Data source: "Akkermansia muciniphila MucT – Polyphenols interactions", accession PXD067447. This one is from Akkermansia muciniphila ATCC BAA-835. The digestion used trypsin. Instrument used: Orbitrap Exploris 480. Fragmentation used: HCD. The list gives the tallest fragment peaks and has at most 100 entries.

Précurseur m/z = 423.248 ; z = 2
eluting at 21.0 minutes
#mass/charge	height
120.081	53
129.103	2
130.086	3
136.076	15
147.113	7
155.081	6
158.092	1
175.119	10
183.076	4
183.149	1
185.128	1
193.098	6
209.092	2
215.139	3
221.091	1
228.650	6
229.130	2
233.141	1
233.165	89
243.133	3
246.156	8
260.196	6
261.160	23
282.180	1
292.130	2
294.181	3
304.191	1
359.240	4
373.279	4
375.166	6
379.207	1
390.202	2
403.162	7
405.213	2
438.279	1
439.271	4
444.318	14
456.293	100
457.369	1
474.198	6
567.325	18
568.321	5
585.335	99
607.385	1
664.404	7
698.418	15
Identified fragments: {"y4": 456.29, "y5": 585.34, "a2": 233.17, "imm. F": 120.08, "b2": 261.16, "y5-H2O": 567.33, "y6": 698.42, "y1": 175.12, "y2": 246.16, "y4 2+": 228.65, "y3": 359.24, "int IE": 243.13, "int IE-CO": 215.14, "y2-NH3": 229.13, "b3": 390.20, "y1-NH3": 158.09, "int PIA": 282.18, "int IA": 185.13, "y4-H2O": 438.28}
Assignment: FIEPIAR, probability 99%
Mods: none
Theoretical neutral mass: 844.4807 Da
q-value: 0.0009
Protein match: Carbamoyl phosphate synthase large chain (carB, B2UPH5)
Precursor neutral mass: 844.481 Da